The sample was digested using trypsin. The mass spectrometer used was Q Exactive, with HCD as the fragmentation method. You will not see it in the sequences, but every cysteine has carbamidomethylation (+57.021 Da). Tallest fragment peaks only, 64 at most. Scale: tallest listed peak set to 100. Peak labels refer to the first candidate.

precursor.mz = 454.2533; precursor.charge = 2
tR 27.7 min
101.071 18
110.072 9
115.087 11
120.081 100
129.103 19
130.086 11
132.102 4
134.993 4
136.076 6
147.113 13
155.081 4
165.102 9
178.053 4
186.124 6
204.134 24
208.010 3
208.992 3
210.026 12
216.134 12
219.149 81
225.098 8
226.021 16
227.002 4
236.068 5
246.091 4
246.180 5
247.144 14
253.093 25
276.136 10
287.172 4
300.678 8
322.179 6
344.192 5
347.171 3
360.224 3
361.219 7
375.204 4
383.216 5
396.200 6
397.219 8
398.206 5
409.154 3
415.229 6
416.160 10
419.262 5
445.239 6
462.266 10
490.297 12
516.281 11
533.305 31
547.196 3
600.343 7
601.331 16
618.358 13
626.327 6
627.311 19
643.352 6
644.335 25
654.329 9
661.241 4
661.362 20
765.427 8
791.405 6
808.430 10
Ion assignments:
101.071,immonium Q
120.081,immonium F
129.103,y1-H2O
130.086,y1-NH3
147.113,y1
186.124,y2-H2O
204.134,y2
219.149,a2
247.144,b2
276.136,FQ internal
322.179,y6-H2O^2
344.192,y3-NH3
347.171,FQA internal
361.219,y3
375.204,b3
462.266,y4
516.281,y5-NH3
533.305,y5
643.352,y6-H2O
644.335,y6-NH3
661.362,y6
791.405,y7-NH3
808.430,y7
Sequence: VFQATR[Deamidated]GK
P(correct): 0.90
Mods: citrullination on R6
Elemental formula: C40H66N12O12
Calculated mass: 906.4923 Da
Matched intensity: 58%
Bond coverage: 7 of 7
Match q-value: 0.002
Protein match: Protein-arginine deiminase type-4 (PADI4, Q9UM07)
Species: Homo sapiens
Observed mass: 906.492 Da